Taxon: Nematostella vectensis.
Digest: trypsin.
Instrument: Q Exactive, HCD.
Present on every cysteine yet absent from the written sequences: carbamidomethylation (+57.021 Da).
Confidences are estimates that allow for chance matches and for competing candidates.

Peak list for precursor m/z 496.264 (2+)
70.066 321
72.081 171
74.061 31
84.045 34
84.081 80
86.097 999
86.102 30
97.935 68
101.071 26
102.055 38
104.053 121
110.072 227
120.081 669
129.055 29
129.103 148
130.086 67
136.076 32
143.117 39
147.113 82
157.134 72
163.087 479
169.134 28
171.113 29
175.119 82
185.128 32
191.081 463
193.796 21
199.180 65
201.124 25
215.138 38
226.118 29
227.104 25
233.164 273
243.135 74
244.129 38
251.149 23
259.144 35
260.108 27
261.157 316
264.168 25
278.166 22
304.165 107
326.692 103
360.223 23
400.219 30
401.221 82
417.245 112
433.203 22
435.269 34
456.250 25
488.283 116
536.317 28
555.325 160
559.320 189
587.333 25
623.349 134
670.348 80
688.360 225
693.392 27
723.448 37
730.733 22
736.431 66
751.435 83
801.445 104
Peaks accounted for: y1 +K 147.113, y2 +N 261.157, y3 +V 360.223, y4 +G 417.245, y5 +A 488.283, y6 +A 559.320, y7 +E 688.360, y8 +L 801.445, y8++ 401.221, b1 +(carb)-F 191.081, b2 +L 304.165, b3 +E 433.203, y1-H2O 129.103, y1-NH3 130.086, y2-NH3 244.129, y4-NH3 400.219, y7-H2O 670.348, a1 163.087, LE-CO internal 215.138, LE internal 243.135, immonium V 72.081, immonium E-H2O 84.045, immonium K-NH3 84.081, immonium L/I 86.097, immonium E 102.055, immonium F 120.081
Call: (carb)-FLEAAGVNK
Est. probability: 90%
Modified residues: carbamylation on the N-terminus | Elemental formula: C44H70N12O14 | Bonds covered: 8 of 8 | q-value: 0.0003 | Measured neutral mass: 990.513 Da | Order taken from the database: none